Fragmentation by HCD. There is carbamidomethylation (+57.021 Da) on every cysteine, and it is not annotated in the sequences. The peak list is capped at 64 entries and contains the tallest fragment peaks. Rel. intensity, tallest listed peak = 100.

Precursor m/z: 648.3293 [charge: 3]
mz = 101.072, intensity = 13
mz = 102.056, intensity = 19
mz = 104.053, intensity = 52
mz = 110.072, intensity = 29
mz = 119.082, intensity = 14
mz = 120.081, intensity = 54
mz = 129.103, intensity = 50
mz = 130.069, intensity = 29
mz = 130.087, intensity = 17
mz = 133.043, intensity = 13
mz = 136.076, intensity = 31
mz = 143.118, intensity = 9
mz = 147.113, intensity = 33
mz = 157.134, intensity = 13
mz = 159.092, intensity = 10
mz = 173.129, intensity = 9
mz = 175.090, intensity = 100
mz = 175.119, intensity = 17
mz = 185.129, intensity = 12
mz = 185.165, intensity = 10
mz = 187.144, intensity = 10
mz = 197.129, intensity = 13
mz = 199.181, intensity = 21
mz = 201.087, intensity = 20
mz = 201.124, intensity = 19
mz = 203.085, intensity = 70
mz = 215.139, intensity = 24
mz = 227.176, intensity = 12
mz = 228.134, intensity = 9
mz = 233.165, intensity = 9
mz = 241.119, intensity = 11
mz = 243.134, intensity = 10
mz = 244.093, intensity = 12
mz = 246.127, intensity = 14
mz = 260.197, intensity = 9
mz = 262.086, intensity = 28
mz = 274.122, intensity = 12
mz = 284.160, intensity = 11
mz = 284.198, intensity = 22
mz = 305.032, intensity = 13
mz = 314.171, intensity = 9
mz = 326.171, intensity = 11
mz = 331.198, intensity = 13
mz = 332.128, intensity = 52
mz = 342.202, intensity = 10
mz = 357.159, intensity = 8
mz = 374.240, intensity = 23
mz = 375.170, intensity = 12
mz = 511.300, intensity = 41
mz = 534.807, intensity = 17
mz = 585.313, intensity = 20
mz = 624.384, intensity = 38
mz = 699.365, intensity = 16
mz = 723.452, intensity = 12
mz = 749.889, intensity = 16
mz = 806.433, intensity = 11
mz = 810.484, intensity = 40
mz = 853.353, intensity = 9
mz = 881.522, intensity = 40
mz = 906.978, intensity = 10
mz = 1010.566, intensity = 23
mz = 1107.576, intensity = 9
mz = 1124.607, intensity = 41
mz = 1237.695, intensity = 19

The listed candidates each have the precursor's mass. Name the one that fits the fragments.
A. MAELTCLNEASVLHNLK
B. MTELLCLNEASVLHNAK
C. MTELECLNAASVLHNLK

A. Tally of matched b and y ions: 16 for A, 1 for B and 8 for C.

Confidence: firm
Ion assignments: 102.056 is imm. E, 104.053 is imm. M, 110.072 is imm. H, 129.103 is y1-H2O, 130.087 is y1-NH3, 133.043 is imm. C(cam), 147.113 is y1, 175.090 is a2, 187.144 is internal LT-CO, 197.129 is internal LT-H2O, 201.087 is internal AE, 203.085 is b2, 215.139 is internal LT, 228.134 is internal LN, 243.134 is internal EL, 244.093 is internal NE, 246.127 is internal CL-CO, 260.197 is y2, 262.086 is internal TC, 274.122 is internal CL, 314.171 is internal AEL, 332.128 is b3, 357.159 is internal LTC-H2O, 374.240 is y3, 375.170 is internal LTC, 511.300 is y4, 624.384 is y5, 699.365 is y12++, 723.452 is y6, 749.889 is y13++, 806.433 is y14++, 810.484 is y7, 881.522 is y8, 1010.566 is y9, 1107.576 is y10-NH3, 1124.607 is y10, 1237.695 is y11